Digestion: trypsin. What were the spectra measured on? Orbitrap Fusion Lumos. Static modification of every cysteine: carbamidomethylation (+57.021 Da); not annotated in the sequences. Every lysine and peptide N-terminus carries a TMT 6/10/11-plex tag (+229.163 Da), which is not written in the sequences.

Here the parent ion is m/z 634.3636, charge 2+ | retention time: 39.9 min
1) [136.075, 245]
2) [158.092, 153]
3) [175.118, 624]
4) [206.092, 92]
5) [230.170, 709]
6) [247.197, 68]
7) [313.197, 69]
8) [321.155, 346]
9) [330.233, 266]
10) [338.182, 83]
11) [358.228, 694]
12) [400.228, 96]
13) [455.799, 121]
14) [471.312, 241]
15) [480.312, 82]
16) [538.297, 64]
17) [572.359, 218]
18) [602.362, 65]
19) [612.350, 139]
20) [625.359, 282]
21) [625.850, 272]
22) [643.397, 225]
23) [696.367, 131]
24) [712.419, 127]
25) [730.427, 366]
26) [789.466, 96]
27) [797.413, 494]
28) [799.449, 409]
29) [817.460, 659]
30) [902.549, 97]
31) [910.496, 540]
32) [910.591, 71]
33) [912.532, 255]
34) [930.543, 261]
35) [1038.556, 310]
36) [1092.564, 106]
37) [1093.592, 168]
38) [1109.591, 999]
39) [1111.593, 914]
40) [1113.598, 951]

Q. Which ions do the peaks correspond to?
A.
230.17 intact tag
358.23 b1+
817.46 b6+
175.12 y1+
910.50 y8+
797.41 y7+
799.45 b6-H2O+
730.43 b5+
321.16 y2-NH3+
625.36 precursor-H2O++
625.85 precursor-NH3++
330.23 a1+
930.54 b7+
912.53 b7-H2O+
136.08 Y immonium
471.31 b2+
643.40 b4+
572.36 b3+
158.09 y1-NH3+
696.37 y6+
712.42 b5-H2O+
902.55 a7+
789.47 a6+
338.18 y2+
538.30 y4+

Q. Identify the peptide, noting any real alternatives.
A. QITASSIYR
Assignment confidence: very strong
Close rivals: none close

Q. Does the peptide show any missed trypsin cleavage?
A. There are none.

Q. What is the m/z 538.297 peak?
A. The identity of the m/z 538.297 peak is y4+: the last 4 residues (SIYR), charge 1+.

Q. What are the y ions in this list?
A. y1, y2, y4, y6, y7 and y8.

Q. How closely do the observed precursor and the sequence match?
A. The error is -0.7 ppm, given a calculated m/z of 634.3640.